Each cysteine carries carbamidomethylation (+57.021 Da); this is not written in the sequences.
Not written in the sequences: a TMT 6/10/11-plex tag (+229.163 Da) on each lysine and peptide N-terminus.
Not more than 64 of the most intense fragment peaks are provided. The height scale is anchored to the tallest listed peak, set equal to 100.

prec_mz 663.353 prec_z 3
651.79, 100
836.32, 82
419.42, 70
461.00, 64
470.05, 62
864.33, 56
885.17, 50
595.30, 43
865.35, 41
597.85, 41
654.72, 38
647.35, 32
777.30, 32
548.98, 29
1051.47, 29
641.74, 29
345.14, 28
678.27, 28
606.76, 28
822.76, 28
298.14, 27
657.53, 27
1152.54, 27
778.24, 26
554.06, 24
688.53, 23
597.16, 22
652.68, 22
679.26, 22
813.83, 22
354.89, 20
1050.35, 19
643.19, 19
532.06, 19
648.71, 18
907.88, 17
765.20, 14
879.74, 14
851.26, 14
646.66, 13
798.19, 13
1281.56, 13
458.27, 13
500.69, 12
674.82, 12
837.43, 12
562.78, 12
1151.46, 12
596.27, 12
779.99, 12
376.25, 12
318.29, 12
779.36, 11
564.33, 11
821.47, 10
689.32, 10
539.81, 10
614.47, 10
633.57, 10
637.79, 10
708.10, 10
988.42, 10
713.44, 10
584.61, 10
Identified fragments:
564.33 y4
678.27 y5 +N
864.33 y7 +SV
1050.35 y8 +W
1151.46 y9 +T
345.14 b1 +D
458.27 b2 +I
595.30 b3 +H
298.14 b3²⁺
354.89 b4²⁺ +L
419.42 b5²⁺ +E
470.05 b6²⁺ +T
562.78 b7²⁺ +W
606.76 b8²⁺ +S
907.88 b13²⁺
777.30 y6 or b11²⁺
657.53 precursor-H2O³⁺
596.27 b3 iso1
Best candidate: DIHLETWSVNEFLR, probability 0.99
PTMs: only the fixed ones
Calculated monoisotopic mass: 1987.0366 Da
Explained intensity: 33%
Source protein: Autophagy-related protein 2 homolog A (Atg2a, Q6P4T0)
Protein positions: 51-64
Protein's organism: Mus musculus
Measured neutral mass: 1987.037 Da
Order not shown by the fragments: E11-L13

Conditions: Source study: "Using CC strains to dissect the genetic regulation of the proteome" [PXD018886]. Sample: Mus musculus. Conditions of this sample: material: liver; strain: Collaborative Cross inbred strains (mixed); mixed: 10 Collaborative Cross mice of both sexes plus pooled reference channel. Digestion: trypsin. Spectra from Orbitrap Fusion Lumos, fragmentation method CID. Expect fragment mass errors of up to 0.5 m/z.